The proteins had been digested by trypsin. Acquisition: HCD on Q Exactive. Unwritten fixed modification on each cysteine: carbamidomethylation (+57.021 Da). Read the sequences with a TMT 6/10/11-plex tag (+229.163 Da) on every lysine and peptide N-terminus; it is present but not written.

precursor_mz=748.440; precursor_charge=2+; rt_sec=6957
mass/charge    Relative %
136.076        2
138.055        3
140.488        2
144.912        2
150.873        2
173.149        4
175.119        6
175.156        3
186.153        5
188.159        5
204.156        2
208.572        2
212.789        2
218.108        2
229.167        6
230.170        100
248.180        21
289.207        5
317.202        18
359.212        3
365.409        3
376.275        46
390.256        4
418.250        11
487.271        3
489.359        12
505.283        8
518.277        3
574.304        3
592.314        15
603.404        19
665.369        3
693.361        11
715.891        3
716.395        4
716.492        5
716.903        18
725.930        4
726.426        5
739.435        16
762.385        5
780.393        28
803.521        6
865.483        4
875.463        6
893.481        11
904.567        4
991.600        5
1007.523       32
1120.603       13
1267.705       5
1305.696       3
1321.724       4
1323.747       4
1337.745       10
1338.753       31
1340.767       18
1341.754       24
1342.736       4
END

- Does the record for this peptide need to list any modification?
  No, none.

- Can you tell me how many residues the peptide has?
  The peptide is 10 residues long.

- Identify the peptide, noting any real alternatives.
  STSSTSLNLK
Posterior probability: 0.99
Next best: n/a

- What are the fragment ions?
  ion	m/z
cleaved tag	230.170
a1	289.207
b1	317.202
y1	376.275
a2	390.256
b2	418.250
b3-H2O	487.271
y2	489.359
b3	505.283
b4-H2O	574.304
b4	592.314
y3	603.404
a5	665.369
b5	693.361
y4	716.492
prec-H2O^2+	739.435
b6-H2O	762.385
b6	780.393
y5	803.521
a7	865.483
b7-H2O	875.463
b7	893.481
y6	904.567
y7	991.600
b8	1007.523
b9	1120.603

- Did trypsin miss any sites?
  Missed cleavages: none.

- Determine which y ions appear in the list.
  y1, y2, y3, y4, y5, y6 and y7.